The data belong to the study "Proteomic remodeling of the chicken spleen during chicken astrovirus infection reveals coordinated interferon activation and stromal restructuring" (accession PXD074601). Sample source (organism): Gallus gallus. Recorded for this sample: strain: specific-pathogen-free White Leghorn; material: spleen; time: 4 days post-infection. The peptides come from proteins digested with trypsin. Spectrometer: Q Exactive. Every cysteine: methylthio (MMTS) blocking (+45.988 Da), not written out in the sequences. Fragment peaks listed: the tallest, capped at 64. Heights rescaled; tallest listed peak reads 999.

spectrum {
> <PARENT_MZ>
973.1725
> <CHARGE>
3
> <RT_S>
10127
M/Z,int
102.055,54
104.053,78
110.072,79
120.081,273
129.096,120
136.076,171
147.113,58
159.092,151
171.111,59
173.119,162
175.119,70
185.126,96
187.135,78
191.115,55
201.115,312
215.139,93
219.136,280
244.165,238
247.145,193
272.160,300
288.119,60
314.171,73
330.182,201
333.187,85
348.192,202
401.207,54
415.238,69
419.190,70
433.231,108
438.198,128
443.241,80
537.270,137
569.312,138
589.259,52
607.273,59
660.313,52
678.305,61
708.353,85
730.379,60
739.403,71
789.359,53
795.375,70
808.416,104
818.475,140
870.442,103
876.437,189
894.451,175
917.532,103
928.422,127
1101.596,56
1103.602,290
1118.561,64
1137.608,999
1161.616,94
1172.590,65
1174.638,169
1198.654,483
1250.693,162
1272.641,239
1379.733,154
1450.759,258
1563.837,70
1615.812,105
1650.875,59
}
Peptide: VFTLAESLGGYESLAELPAVMTHASVPK
Match probability: 90%
Modified residues: none; Calculated mass: 2916.4943 Da; Precursor error: +0.5 ppm; Backbone bonds with an ion: 12 of 27; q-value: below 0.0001; Protein match: Cystathionine gamma-lyase (CTH, E1BYF1); Precursor neutral mass: 2916.496 Da
Assignments: 1137.608 -> y11+; 272.160 -> int. SLA; 120.081 -> immonium F; 1450.759 -> y14+; 244.165 -> y2+; 348.192 -> b3+; 330.182 -> b3-H2O+; 247.145 -> b2+; 136.076 -> immonium Y; 1250.693 -> y12+; 1379.733 -> y13+; 569.312 -> y11++; 870.442 -> y8+; 110.072 -> immonium H; 104.053 -> immonium M; 314.171 -> int. LAE; 739.403 -> y7+; 1563.837 -> y15+; 730.379 -> b7-H2O+; 288.119 -> int. AES; 1650.875 -> y16+; 147.113 -> y1+; 102.055 -> immonium E